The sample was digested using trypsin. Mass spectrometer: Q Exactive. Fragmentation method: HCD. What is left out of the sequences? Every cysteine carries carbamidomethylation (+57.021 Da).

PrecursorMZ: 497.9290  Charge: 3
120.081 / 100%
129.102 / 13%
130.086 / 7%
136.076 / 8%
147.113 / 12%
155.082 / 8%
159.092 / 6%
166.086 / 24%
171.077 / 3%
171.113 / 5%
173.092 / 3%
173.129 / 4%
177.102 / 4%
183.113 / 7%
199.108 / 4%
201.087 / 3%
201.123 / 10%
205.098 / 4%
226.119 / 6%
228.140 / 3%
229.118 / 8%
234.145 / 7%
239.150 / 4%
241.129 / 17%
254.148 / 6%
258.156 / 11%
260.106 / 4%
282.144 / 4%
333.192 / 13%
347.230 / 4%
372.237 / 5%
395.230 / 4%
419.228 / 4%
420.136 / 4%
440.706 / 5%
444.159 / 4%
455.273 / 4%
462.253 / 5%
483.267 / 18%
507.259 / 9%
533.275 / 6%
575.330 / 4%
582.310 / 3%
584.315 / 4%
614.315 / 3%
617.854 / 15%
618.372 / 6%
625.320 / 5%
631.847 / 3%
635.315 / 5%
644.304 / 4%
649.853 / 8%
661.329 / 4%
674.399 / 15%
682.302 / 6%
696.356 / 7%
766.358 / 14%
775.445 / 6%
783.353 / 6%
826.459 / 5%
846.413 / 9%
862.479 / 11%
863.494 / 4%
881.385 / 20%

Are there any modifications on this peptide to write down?
Yes, list oxidation on M5.

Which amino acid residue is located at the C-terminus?
F, that is, phenylalanine.

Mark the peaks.
120.081 [imm F] | 166.086 [y1] | 241.129 [b2-NH3] | 254.148 [internal PGV] | 258.156 [b2] | 419.228 [y4] | 455.273 [a4] | 483.267 [b4] | 575.330 [y5] | 614.315 [b11²⁺] | 674.399 [y6] | 775.445 [y7] | 862.479 [y8]

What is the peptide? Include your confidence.
TRPQM[Oxidation]STVRPGVF - 99%

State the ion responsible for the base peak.
Ion imm F is the peak at m/z 120.081: the immonium ion of phenylalanine.

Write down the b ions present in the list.
b2, b4 and b11.

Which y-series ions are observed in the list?
y1, y4, y5, y6, y7 and y8.

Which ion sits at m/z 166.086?
What appears at m/z 166.086 is y1, namely the last residue (F), charge 1+.